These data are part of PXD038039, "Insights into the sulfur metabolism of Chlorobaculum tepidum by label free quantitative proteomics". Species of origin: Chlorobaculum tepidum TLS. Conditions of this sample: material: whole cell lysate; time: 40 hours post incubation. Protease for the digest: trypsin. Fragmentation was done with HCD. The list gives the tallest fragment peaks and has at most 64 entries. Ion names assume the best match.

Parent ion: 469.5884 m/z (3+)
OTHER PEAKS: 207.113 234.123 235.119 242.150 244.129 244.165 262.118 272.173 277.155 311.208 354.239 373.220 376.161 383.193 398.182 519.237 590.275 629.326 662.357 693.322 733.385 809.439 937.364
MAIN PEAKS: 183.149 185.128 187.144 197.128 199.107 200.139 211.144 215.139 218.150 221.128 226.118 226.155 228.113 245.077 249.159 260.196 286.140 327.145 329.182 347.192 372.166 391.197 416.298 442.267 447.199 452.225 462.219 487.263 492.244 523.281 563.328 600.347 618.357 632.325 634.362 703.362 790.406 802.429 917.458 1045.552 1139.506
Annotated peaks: [(218.150, "y2 +AK"), (347.192, "y3 +E"), (462.219, "y4 +D"), (632.325, "y6 +GL"), (703.362, "y7 +A"), (802.429, "y8 +V"), (917.458, "y9 +D"), (1045.552, "y10 +K"), (523.281, "y10++"), (215.139, "b2 +IT"), (200.139, "y2-H2O"), (329.182, "y3-H2O"), (197.128, "b2-H2O"), (187.144, "a2"), (242.150, "int AGL"), (286.140, "int DVA"), (391.197, "int FKD"), (492.244, "int TFKD")]
Rank 1: ITFKDVAGLDEAK
Reliability: secure
Modified residues: none
Elemental formula: C63H103N15O21
Calculated monoisotopic mass: 1405.7453 Da
Share of listed intensity explained: 35%
Backbone bonds with an ion: 9 of 12
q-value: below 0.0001
Protein: ATP-dependent zinc metalloprotease FtsH (ftsH-1, Q8KG41)